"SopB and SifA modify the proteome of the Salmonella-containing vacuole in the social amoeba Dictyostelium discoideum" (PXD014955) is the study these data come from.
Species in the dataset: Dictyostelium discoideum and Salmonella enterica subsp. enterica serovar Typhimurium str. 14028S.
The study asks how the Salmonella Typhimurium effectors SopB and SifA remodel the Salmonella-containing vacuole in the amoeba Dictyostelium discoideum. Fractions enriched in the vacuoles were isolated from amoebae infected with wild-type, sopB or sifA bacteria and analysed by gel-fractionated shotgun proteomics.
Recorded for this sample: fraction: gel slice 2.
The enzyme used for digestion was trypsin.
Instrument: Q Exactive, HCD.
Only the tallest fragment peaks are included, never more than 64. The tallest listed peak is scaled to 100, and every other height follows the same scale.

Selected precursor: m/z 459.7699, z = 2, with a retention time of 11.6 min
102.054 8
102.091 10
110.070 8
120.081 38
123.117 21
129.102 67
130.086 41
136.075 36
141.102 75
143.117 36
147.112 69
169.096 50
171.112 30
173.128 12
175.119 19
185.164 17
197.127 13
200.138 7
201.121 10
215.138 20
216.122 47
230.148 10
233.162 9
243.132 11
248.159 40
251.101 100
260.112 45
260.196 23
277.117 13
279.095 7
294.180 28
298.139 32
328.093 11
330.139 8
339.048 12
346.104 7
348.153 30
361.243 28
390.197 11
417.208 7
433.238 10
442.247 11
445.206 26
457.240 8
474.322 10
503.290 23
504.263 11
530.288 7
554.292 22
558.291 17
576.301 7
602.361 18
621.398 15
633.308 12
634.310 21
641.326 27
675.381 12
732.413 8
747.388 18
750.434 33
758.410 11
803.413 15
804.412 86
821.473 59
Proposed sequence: PAEFILTK (firm)
Modifications: none
Formula: C44H71N9O12
Theoretical neutral mass: 917.5222 Da
Intensity explained: 43%
Bond coverage: 7 of 7
Neutral mass: 917.525 Da
Peak labels: E immonium (102.054), F immonium (120.081), y1-H2O (129.102), y1-NH3 (130.086), a2 (141.102), y1 (147.112), b2 (169.096), y2-H2O (230.148), y2 (248.159), b3 (298.139), internal AEF (348.153), y3 (361.243), internal EFI (390.197), a4 (417.208), b4 (445.206), y4 (474.322), b5 (558.291), y5 (621.398), y6 (750.434), y7 (821.473)